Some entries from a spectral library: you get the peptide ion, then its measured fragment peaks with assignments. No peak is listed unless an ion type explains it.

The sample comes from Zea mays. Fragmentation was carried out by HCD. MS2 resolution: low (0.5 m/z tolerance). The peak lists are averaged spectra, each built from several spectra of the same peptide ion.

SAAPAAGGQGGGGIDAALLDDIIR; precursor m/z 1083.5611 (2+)
175.06 <496> y1 | 401.30 <262> y3 | 516.39 <410> y4 | 631.45 <405> y5 | 744.55 <366> y6 |
928.68 <360> y8 | 969.30 <999> y21++ | 999.69 <531> y9 | 1114.66 <419> y10 | 1398.88 <276> y14 |
1455.85 <493> y15 | 1697.97 <384> y18
P(correct): 0.99

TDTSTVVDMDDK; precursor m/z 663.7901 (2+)
147.10 <260> y1 | 189.14 <406> a2 | 217.11 <766> b2 | 262.17 <480> y2 | 290.27 <124> a3 |
300.23 <124> b3-H2O | 318.19 <239> b3 | 377.21 <203> y3 | 387.27 <217> b4-H2O | 488.40 <149> b5-H2O |
508.26 <574> y4 | 587.38 <127> b6-H2O | 605.36 <148> b6 | 623.33 <596> y5 | 624.32 <184> y5 iso1 |
722.38 <999> y6 | 723.39 <216> y6 iso1 | 821.49 <523> y7 | 822.46 <152> y7 iso1 | 922.50 <491> y8 |
923.59 <164> y8 iso1 | 1009.52 <467> y9 | 1010.56 <167> y9 iso1 | 1110.60 <344> y10 | 1111.60 <165> y10 iso1
P(correct): 0.99

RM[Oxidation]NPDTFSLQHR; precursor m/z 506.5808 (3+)
175.16 <428> y1 | 295.23 <91> y2-NH3 | 312.29 <202> y2 | 320.87 <113> y5++ | 366.32 <125> b6++ |
418.28 <566> b3 | 419.29 <95> b3 iso1 | 423.29 <92> y3-NH3 | 440.34 <391> y3 | 553.42 <403> y4 |
623.41 <169> y5-NH3 | 630.40 <380> b5 | 640.45 <999> y5 | 641.46 <227> y5 iso1 | 713.42 <233> b6-H2O |
731.40 <333> b6 | 787.55 <345> y6 | 788.51 <102> y6 iso1 | 888.55 <207> y7
P(correct): 0.99